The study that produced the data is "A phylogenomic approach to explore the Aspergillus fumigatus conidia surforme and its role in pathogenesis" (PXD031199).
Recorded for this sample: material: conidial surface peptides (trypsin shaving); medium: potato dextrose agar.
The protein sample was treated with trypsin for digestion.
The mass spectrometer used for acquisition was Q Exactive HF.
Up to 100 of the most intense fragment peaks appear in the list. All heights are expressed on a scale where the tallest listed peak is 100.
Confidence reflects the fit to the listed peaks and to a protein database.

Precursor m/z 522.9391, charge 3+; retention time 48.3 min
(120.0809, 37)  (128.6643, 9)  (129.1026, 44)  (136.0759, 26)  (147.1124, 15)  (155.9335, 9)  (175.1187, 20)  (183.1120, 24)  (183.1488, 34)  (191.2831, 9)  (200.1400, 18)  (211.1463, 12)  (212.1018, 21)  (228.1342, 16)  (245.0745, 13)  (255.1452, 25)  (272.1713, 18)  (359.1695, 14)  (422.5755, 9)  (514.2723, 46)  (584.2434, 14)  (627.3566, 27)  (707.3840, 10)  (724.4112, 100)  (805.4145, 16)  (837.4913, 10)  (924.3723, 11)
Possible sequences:
  GGPNFEQLPINQPR, 99%
Mods: none
Error: +0.3 ppm
Matched intensity: 62%
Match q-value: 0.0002
Order taken from the database: G1-P3, N4-Q7, N11-Q12
Ions assigned: 120.0809 (immonium F), 175.1187 (y1+), 200.1400 (int IN-CO), 212.1018 (b3+), 228.1342 (int IN), 255.1452 (y2-NH3+), 272.1713 (y2+), 359.1695 (int PNF), 514.2723 (y4+), 584.2434 (b6-H2O+), 627.3566 (y5+), 707.3840 (y6-NH3+), 724.4112 (y6+), 837.4913 (y7+)